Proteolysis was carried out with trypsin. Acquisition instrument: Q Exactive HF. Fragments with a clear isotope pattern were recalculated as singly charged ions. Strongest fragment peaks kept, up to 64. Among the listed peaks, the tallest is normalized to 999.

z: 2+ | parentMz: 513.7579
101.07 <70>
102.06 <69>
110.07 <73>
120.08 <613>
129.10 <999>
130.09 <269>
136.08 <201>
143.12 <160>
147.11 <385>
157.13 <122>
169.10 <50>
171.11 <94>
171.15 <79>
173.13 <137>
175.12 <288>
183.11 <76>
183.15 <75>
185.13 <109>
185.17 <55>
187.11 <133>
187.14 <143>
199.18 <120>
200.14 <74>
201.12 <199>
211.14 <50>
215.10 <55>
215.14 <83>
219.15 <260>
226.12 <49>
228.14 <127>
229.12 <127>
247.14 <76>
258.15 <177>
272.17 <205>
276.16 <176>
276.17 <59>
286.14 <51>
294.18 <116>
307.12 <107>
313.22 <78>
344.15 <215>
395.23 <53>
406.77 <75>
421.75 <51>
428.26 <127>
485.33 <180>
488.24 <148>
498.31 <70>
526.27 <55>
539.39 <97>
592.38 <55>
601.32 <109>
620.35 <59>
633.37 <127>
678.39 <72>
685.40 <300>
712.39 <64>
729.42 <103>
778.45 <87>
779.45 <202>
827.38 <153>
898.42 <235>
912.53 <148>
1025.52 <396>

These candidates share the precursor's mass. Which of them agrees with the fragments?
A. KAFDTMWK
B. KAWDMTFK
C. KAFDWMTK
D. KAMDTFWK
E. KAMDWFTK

Result: B, KAWDMTFK. Matched b and y ion counts: 4 for A, 7 for B, 4 for C, 4 for D and 5 for E.

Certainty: very strong
Identified fragments:
147.11,y1+ +K
294.18,y2+ +F
395.23,y3+ +T
526.27,y4+ +M
827.38,y6+ +WD
898.42,y7+ +A
200.14,b2+ +KA
129.10,y1-H2O+
130.09,y1-NH3+
276.17,y2-H2O+
183.11,b2-NH3+
120.08,Imm-F